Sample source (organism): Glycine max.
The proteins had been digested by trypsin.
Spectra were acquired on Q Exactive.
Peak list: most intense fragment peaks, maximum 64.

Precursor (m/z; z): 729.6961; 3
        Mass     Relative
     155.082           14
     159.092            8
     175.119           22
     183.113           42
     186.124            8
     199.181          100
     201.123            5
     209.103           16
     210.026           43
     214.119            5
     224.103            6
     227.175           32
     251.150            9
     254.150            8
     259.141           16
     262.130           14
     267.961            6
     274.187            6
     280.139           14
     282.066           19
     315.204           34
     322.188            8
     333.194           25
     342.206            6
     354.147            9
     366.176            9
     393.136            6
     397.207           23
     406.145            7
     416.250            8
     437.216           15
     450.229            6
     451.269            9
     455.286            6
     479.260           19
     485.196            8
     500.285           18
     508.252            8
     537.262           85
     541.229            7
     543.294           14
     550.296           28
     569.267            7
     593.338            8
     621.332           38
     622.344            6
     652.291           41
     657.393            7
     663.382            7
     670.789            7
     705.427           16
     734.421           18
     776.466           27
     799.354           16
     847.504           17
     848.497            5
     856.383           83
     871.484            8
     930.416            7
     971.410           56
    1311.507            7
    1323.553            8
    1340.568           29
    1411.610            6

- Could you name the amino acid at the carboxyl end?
  Arginine [R].

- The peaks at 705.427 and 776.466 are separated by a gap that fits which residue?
  Gap of 71.039 observed, consistent with residue mass 71.037 for alanine (A).

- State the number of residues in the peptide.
  It has 21 residues.

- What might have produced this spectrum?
  IIIDLHAAPGSQN(deam)GFDSSSTR
Assignment confidence: 99%

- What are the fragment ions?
  175.119 y1
450.229 y4
537.262 y5
652.291 y6
799.354 y7
856.383 y8
971.410 y9
1340.568 y13
670.789 y13++
1411.610 y14
227.175 b2
455.286 b4
705.427 b6
776.466 b7
847.504 b8
259.141 y2-NH3
541.229 y10-H2O++
1323.553 y13-NH3
199.181 a2
155.082 int. PG
209.103 int. HA
251.150 int. LH
280.139 int. HAA
322.188 int. LHA
366.176 int. DLH
437.216 int. DLHA
479.260 int. IDLH
485.196 int. PGSQN(deam)

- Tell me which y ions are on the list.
  y1, y4, y5, y6, y7, y8, y9, y13 and y14.

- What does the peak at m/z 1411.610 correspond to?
  m/z 1411.610 is identified as y14, representing the last 14 residues (APGSQNGFDSSSTR), charge 1+.